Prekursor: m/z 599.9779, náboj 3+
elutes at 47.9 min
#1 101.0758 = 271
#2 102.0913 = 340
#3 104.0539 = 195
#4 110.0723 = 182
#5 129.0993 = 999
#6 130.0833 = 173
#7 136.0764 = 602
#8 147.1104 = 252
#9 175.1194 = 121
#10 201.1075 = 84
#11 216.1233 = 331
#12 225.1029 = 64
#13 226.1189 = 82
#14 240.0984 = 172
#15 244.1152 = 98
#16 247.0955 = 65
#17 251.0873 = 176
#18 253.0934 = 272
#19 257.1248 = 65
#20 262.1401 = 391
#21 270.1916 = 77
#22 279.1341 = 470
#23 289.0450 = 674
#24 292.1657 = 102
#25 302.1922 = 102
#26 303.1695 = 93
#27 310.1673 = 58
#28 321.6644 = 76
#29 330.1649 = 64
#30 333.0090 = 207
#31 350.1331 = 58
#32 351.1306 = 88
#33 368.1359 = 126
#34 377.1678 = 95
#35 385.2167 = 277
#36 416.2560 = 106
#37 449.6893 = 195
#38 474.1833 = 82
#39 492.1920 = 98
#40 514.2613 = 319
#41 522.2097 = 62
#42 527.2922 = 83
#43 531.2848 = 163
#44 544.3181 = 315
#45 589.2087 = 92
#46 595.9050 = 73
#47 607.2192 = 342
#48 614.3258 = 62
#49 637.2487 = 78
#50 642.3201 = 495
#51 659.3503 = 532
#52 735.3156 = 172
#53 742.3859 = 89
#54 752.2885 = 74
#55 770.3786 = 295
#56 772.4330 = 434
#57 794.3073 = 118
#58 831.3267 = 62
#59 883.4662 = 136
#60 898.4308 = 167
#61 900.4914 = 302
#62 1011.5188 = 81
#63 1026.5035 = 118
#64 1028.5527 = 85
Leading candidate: RIDEQQQQLDQLQR
Confidence in the match: 99%
Formula: C73H124N26O27
Share of listed intensity explained: 33%
Bond coverage: 11 of 13
Protein: Uncharacterized protein (GSPATT00010783001, A0CUZ8)
Species: Paramecium tetraurelia
Measured neutral mass: 1796.912 Da
Order not fixed by the main ion series: R1-I2, L12-Q13
Peak assignments: y1 (175.12), b2 (270.19), b5^2 (321.66), b3 (385.22), y3 (416.26), b4 (514.26), y4-NH3 (527.29), y4 (544.32), a5 (614.33), b5 (642.32), y5 (659.35), a6 (742.39), b6 (770.38), y6 (772.43), y7-NH3 (883.47), b7 (898.43), y7 (900.49), y8-NH3 (1011.52), b8 (1026.50), y8 (1028.55)

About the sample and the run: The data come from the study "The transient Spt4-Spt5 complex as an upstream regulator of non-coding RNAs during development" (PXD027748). The sample under study is from Paramecium tetraurelia. Recorded for this sample: material: whole-cell extract; time: beginning of sexual cycle (meiosis); medium: WGP medium, then starved; extract: anti-FLAG immunoprecipitate. Enzyme used for proteolysis: trypsin. Acquired on Q Exactive.